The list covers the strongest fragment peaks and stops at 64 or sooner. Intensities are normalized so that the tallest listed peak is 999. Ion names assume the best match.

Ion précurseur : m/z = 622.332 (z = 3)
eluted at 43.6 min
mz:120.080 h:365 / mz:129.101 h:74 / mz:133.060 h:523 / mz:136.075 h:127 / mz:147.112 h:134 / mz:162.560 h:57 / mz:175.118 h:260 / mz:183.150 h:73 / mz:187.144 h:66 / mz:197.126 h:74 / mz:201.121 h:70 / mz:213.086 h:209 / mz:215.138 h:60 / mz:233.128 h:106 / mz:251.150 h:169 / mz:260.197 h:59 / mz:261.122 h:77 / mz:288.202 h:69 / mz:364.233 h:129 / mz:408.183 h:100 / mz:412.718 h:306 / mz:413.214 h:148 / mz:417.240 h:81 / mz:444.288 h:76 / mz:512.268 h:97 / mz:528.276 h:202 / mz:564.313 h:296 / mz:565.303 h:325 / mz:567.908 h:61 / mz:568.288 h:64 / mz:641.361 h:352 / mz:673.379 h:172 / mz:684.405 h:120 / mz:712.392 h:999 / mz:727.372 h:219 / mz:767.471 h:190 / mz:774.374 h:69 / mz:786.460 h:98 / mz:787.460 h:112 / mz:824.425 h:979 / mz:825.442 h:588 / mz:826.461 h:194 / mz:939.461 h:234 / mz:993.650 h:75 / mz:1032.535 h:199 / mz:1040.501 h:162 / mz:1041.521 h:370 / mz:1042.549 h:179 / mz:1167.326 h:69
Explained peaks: y1 at 175.12 | y3 at 417.24 | y4 at 564.31 | y5 at 727.37 | y6 at 824.43 | y6++ at 412.72 | y7 at 939.46 | y8 at 1040.50 | b4 at 528.28 | b5 at 641.36 | b6 at 712.39 | y9-H2O++ at 568.29 | b9-H2O++ at 512.27 | a6 at 684.41 | int. LT-CO at 187.14 | int. LT-H2O at 197.13 | int. DP at 213.09 | int. LT at 215.14 | int. PY-CO at 233.13 | int. PY at 261.12 | Imm-F at 120.08 | Imm-Y at 136.08
Potential peptides:
- RLEEIALTDPYFIER - high
Mods: none; Chemical formula: C85H133N21O26; Bonds covered: 10 of 14; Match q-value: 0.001; Specificity: one end was not made by the enzyme

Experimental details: Enzymatic digestion was performed using trypsin. The fragmentation method was HCD, and the measurements were made on Orbitrap Exploris 480.